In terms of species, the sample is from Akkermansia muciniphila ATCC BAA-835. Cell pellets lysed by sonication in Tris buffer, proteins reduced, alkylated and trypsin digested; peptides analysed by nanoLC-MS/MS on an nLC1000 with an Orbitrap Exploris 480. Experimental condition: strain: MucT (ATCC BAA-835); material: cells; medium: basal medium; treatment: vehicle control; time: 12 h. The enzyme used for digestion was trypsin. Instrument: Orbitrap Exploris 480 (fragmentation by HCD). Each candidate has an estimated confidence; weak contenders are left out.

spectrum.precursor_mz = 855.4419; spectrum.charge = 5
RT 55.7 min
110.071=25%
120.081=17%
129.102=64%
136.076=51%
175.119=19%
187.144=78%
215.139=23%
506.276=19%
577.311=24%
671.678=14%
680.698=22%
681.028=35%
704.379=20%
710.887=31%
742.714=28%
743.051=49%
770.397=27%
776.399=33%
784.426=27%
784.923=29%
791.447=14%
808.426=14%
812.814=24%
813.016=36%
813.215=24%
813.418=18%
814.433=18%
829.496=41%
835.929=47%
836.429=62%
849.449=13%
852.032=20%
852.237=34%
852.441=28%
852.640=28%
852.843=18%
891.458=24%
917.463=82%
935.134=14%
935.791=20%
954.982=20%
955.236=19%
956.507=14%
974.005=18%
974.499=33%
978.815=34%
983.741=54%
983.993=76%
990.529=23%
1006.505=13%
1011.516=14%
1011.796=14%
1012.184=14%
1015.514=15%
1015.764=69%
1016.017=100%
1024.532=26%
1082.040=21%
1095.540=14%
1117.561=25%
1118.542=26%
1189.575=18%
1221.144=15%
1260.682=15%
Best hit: TLKDAINEALRYWISHQADTLYCFGTAAGPHPFPTLVR
Chance of being right: 90%
Next best: none in contention
PTMs: none | Monoisotopic mass: 4272.1579 Da | Mass error: +3.6 ppm | Explained intensity: 57% | Backbone bonds with an ion: 12 of 37 | Neutral mass: 4272.173 Da
Interpreted peaks: 1016.017 [y19-NH3^2+]; 917.463 [y17^2+]; 187.144 [a2]; 836.429 [y16^2+ 13C]; 136.076 [immonium Y]; 743.051 [b19^3+ 13C]; 835.929 [y16^2+]; 829.496 [y7]; 681.028 [b17^3+ 13C]; 852.237 [precursor-NH3^5+ 13C]; 974.499 [y18^2+ 13C]; 776.399 [b20^3+]; 710.887 [y14^2+]; 784.923 [y15^2+ 13C]; 852.640 [precursor-NH3^5+ 13C3]; 742.714 [b19^3+]; 852.441 [precursor-NH3^5+ 13C2]; 784.426 [y15^2+]; 1024.532 [y19^2+]; 110.071 [immonium H]; 1117.561 [y21^2+]; 215.139 [b2]; 680.698 [b17^3+]; 1082.040 [y20^2+]; 704.379 [b18^3+]; 852.032 [precursor-NH3^5+]; 175.119 [y1]; 974.005 [y18^2+]; 120.081 [immonium F]; 1015.514 [y19-H2O^2+]; 956.507 [b9]